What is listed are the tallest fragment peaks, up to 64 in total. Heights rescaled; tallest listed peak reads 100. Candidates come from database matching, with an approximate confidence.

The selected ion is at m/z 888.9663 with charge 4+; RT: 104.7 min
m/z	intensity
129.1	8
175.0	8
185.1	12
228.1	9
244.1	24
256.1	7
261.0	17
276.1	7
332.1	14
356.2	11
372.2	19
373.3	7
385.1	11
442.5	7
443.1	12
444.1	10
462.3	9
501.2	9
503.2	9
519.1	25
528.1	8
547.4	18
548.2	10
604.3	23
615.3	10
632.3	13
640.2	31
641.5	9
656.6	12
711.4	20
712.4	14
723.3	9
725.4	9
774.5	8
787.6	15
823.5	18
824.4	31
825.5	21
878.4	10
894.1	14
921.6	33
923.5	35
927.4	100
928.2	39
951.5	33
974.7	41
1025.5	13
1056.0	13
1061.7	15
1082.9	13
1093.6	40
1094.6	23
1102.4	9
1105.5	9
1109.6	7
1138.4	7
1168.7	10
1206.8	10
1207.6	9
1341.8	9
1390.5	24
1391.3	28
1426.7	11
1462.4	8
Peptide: SGVQFIAAPSGSAADKVVIDSCNELGIVLAHTNLR 0.99
Chemical formula: C154H254N44O50S | Calculated mass: 3551.8406 Da | Backbone bonds with an ion: 17 of 34 | Protein match: Bifunctional purine biosynthesis protein ATIC (atic.L, Q3KQ54) | Protein positions: 551-585 | Taxon: Xenopus laevis | Neutral mass: 3551.836 Da | Residues whose order the peaks leave open: S1-V3, F5-I6, S10-S12, A13-V17, V18-C22, G26-I27, T32-L34
Explained peaks: 175.0 y1, 244.1 b3, 356.2 y6^2, 372.2 b4, 385.1 y3-NH3, 462.3 y8^2, 501.2 b5-H2O, 503.2 y4, 519.1 y9^2 or b5, 547.4 y10^2, 615.3 b6-NH3, 632.3 b6, 640.2 y5, 656.6 y18^3, 711.4 y6, 725.4 y13^2, 774.5 b8, 824.4 y7, 825.5 y7 iso1, 923.5 y8, 927.4 y27^3, 974.7 y29^3, 1093.6 y10, 1094.6 y10 iso1, 1102.4 b12, 1109.6 b23^2, 1206.8 y11, 1341.8 y26^2, 1390.5 y27^2

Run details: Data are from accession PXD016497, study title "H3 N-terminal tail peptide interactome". The sample originates from Xenopus laevis. Sample conditions: material: egg extract; extract: biotinylated H3.3 N-terminal tail peptide pull-down, streptavidin beads. Proteins were digested with trypsin. Recorded with HCD fragmentation (instrument: Orbitrap Fusion). Fragments were measured at unit resolution, so match them within 0.5 m/z.